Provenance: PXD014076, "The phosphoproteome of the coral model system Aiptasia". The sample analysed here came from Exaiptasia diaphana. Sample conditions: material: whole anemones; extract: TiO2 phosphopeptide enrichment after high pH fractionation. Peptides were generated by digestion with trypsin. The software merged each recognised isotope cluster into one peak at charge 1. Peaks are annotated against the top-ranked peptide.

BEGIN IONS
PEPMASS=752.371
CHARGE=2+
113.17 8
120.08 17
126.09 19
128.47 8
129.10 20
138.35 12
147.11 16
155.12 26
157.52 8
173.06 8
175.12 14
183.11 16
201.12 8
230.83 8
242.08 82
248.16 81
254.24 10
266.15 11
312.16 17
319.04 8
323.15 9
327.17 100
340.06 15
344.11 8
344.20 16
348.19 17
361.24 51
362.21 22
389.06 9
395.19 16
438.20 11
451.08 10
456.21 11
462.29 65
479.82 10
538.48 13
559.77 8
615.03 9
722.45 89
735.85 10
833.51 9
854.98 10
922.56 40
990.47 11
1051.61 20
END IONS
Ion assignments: 147.11 is y1 +K; 248.16 is y2 +T; 361.24 is y3 +I; 462.29 is y4 +T; 722.45 is y6 +FL; 922.56 is y8 +TV; 1051.61 is y9 +E; 173.06 is b2 +GD; 340.06 is b3 +S[Phospho]; 129.10 is y1-H2O; 242.08 is b3-H3PO4; 183.11 is int. TV-H2O; 201.12 is int. TV; 344.20 is int. FLT-H2O; 348.19 is int. TVF; 362.21 is int. FLT; 120.08 is F immonium
Interpretation: GDS[Phospho]LETVFLTITK (confidence 99%)
Modified residues: phosphorylation on S3
Formula: C64H107N14O25P
Theoretical neutral mass: 1502.7269 Da
Intensity explained: 59%
Cleavages seen: 9 of 12
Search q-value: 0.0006
Organism: Exaiptasia diaphana
Measured neutral mass: 1502.727 Da